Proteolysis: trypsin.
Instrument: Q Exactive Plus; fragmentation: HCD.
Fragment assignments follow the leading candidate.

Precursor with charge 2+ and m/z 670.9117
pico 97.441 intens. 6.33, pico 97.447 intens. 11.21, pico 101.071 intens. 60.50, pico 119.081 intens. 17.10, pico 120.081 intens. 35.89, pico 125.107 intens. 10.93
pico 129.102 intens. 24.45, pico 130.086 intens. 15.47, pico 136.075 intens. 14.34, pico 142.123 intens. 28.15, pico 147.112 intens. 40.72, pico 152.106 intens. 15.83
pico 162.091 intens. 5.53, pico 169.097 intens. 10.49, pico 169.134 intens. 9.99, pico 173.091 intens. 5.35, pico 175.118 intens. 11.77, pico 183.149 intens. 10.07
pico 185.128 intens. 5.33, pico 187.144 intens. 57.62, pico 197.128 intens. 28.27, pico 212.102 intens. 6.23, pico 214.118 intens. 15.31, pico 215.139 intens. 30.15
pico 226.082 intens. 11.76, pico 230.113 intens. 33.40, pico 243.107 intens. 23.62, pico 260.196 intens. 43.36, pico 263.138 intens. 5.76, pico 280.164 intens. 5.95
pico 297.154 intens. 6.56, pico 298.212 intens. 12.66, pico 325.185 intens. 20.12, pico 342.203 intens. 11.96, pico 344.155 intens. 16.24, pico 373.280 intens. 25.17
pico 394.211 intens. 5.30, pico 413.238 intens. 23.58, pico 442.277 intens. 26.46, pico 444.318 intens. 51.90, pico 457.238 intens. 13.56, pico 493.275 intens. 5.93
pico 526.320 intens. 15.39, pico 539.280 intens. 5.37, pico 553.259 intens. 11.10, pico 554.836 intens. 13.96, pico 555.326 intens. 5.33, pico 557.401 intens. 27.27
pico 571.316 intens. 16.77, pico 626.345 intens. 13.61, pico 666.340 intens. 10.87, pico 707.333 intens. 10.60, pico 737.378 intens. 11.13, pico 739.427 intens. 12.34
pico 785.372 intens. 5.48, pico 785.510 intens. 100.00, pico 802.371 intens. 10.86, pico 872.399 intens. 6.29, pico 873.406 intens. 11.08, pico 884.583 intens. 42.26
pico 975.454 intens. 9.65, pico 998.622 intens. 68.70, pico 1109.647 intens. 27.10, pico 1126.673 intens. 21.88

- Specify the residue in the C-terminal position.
  Lysine, symbol K.

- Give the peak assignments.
  785.510 [y7]; 998.622 [y9]; 101.071 [immonium Q]; 187.144 [a2]; 444.318 [y4]; 260.196 [y2]; 884.583 [y8]; 147.112 [y1]; 230.113 [internal-TQ]; 215.139 [b2]; 197.128 [b2-H2O]; 557.401 [y5]; 1109.647 [y10-NH3]; 373.280 [y3]; 129.102 [y1-H2O]; 243.107 [internal-QN]; 413.238 [internal-DLLA]; 1126.673 [y10]; 325.185 [b3-H2O]; 344.155 [internal-TQN]; 130.086 [y1-NH3]; 214.118 [internal-NV]; 554.836 [y10-H2O(2+)]; 457.238 [b4]; 298.212 [internal-LLA]; 342.203 [internal-DLL]; 212.102 [internal-TQ-H2O]; 539.280 [b5-NH3]; 185.128 [internal-LA]; 555.326 [y10-NH3(2+)]

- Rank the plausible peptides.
  - LTQNVDLLALLK - 0.99

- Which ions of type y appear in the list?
  y1, y2, y3, y4, y5, y7, y8, y9 and y10.

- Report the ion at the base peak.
  mz=785.510; ion=y7; description=the last 7 residues (DLLALLK), charge 1+

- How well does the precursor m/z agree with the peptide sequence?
  Calculated m/z 670.9110 implies an error of +1.0 ppm.